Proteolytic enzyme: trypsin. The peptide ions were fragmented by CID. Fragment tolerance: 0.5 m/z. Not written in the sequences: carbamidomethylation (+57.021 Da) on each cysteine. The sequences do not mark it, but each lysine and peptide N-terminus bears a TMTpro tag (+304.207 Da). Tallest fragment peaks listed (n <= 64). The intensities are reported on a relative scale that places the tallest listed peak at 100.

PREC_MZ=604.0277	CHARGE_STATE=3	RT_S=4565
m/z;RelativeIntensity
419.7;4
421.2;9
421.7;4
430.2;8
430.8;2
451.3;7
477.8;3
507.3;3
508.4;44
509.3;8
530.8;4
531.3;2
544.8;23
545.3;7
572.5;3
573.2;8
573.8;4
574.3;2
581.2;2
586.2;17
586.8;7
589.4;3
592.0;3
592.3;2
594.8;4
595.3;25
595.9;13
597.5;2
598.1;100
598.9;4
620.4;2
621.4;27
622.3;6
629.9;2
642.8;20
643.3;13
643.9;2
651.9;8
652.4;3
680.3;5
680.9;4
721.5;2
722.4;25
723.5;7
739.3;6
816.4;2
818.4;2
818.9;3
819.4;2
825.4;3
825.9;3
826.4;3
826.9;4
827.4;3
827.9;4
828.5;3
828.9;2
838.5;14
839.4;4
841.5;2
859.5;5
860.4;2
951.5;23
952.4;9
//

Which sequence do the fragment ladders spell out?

A precursor at m/z 604.0277 with charge 3+ means a neutral mass of 1809.061 Da.

The y-ion series, read from the C-terminus, with a start of 19.018 (water plus a proton):
y1 451.3: +432.3 = K(+304.21)
y2 508.4: +57.1 = G
y3 621.4: +113.0 = L/I
y4 722.4: +101.0 = T
y5 859.5: +137.1 = H
Remainder from the last y ion to MH+: 950.6 = a gap of unknown composition

b ladder from the N-terminus, baseline proton = 1.007:
b? 592.3: +591.3 = a gap that fits M + R, or T + W, after taking off the terminal +304.21 (order open)
b? 739.3: +147.0 = F
b? 838.5: +99.2 = V
b? 951.5: +113.0 = L/I

Combined: <gap 591.3>FVLHTLGK. These steps give only the mass of each gap. L = Leu or Ile.

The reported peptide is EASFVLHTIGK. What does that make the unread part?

591.3 = [+304.2071]-EAS (calculated 591.319)
The whole peptide comes to 1809.065 Da, against 1809.061 measured.

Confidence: high, 99%
Peak labels: 421.2 = y5-H2O^2+ | 451.3 = y1 | 508.4 = y2 | 509.3 = y2 13C | 544.8 = b7^2+ | 586.2 = b8-H2O^2+ | 592.3 = b3 | 595.3 = b8^2+ | 598.1 = precursor-H2O^3+ | 621.4 = y3 | 622.3 = y3 13C | 642.8 = b9-H2O^2+ | 651.9 = b9^2+ | 722.4 = y4 | 723.5 = y4 13C | 739.3 = b4 | 838.5 = b5 | 839.4 = b5 13C | 859.5 = y5 | 860.4 = y5 13C | 951.5 = b6 | 952.4 = b6 13C